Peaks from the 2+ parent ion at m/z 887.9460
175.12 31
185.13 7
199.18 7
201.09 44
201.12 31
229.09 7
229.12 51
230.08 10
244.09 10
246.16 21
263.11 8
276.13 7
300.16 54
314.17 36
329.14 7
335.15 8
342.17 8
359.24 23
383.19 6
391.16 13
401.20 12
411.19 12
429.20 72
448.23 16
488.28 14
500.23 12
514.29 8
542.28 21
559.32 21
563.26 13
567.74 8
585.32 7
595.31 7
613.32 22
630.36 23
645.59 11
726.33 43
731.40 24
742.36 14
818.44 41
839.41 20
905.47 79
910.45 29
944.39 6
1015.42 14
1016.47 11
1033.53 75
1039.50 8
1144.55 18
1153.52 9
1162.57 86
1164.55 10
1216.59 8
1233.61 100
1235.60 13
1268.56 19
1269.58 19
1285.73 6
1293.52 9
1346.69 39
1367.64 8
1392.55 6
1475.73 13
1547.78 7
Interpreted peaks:
y1 +R	175.12
y2 +A	246.16
y3 +L	359.24
y4 +E	488.28
y5 +A	559.32
y6 +A	630.36
y7 +T	731.40
y8 +S	818.44
y9 +S	905.47
y10 +Q	1033.53
y11 +E	1162.57
y12 +A	1233.61
y13 +L	1346.69
y14 +E	1475.73
b2 +DL	229.12
b3 +A	300.16
b4 +E	429.20
b5 +L	542.28
b6 +A	613.32
b7 +E	742.36
y8-NH3^2+	401.20
y11-H2O	1144.55
y12-NH3	1216.59
b4-H2O	411.19
b6-H2O	595.31
b13-H2O	1269.58
a2	201.12
int LA	185.13
int AE	201.09
int LAE	314.17
int AEQ	329.14
Potential peptides:
* DLAELAEQSSTAAELAR	99%
Modified residues: none
Calculated mass: 1773.8745 Da
Error: +1.7 ppm
Intensity explained: 73%
Bond coverage: 15 of 16
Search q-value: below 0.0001
From protein: MAGUK p55 subfamily member 2 (Mpp2, Q9WV34)
Residues the ladder does not order: D1-L2

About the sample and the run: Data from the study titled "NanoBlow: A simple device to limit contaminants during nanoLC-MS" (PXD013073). Biological source: Mus musculus. Sample conditions: material: brain tryptic digest; dose: 100 ng peptide injected. The proteins underwent trypsin digestion. The peptide ions were fragmented by HCD; the mass spectrometer was Q Exactive.